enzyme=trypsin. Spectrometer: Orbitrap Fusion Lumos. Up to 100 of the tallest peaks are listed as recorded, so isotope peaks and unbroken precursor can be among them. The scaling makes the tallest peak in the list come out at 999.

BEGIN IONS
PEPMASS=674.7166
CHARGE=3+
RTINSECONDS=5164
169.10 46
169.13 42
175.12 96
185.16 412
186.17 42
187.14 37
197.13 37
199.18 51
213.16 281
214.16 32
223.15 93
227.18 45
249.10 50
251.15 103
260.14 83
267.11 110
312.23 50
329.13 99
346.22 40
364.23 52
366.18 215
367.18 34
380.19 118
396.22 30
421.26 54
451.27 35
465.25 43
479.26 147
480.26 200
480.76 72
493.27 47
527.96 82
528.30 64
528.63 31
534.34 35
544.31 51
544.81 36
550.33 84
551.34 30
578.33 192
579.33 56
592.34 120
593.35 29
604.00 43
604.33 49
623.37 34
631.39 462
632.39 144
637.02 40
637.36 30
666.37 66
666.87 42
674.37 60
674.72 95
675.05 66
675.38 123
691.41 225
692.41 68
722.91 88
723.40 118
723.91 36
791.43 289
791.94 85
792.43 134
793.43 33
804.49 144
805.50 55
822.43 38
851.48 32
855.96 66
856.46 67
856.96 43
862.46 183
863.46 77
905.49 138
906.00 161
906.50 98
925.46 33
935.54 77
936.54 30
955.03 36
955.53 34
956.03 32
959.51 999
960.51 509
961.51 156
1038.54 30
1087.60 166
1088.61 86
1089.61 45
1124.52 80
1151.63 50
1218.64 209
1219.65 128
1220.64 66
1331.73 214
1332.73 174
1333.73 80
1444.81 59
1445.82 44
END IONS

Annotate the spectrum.
mz,ion
175.12,y1 +R
421.26,y3 +FV
534.34,y4 +L
631.39,y5 +P
791.43,y6 +C(+57.02)
396.22,y6++
862.46,y7 +A
959.51,y8 +P
480.26,y8++
1087.60,y9 +K
544.31,y9++
1218.64,y10 +M
1331.73,y11 +I
666.37,y11++
1444.81,y12 +I
722.91,y12++
855.96,y14++ +EH
905.49,y15++ +V
604.00,y15+++
955.03,y16++ +V
637.02,y16+++
213.16,b2 +IV
312.23,b3 +V
578.33,b5 +EH
691.41,b6 +I
804.49,b7 +I
935.54,b8 +M
185.16,a2
550.33,a5
674.72,precursor+++
169.10,internal-PA
199.18,internal-II-CO
223.15,internal-HI-CO
227.18,internal-II
249.10,internal-EH-H2O
251.15,internal-HI
260.14,internal-MK
267.11,internal-EH
329.13,internal-PAC(+57.02)
364.23,internal-HII
366.18,internal-VEH
380.19,internal-EHI
465.25,internal-VVEH
479.26,internal-VEHI
493.27,internal-EHII
186.17,a2 isotope
214.16,b2 isotope
367.18,internal-VEH isotope
480.76,y8++ isotope
544.81,y9++ isotope
551.34,a5 isotope
579.33,b5 isotope
604.33,y15+++ isotope
632.39,y5 isotope
637.36,y16+++ isotope
666.87,y11++ isotope
675.05,precursor+++ isotope
692.41,b6 isotope
792.43,y6 isotope
793.43,y6 2nd isotope
805.50,b7 isotope
856.46,y14++ isotope
856.96,y14++ 2nd isotope
863.46,y7 isotope
906.00,y15++ isotope
906.50,y15++ 2nd isotope
936.54,b8 isotope
955.53,y16++ isotope
956.03,y16++ 2nd isotope
960.51,y8 isotope
961.51,y8 2nd isotope
1088.61,y9 isotope
1089.61,y9 2nd isotope
1219.65,y10 isotope
1220.64,y10 2nd isotope
1332.73,y11 isotope
1333.73,y11 2nd isotope
1445.82,y12 isotope

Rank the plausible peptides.
IVVEHIIMKPAC(+57.02)PLFVR
Posterior probability: 99%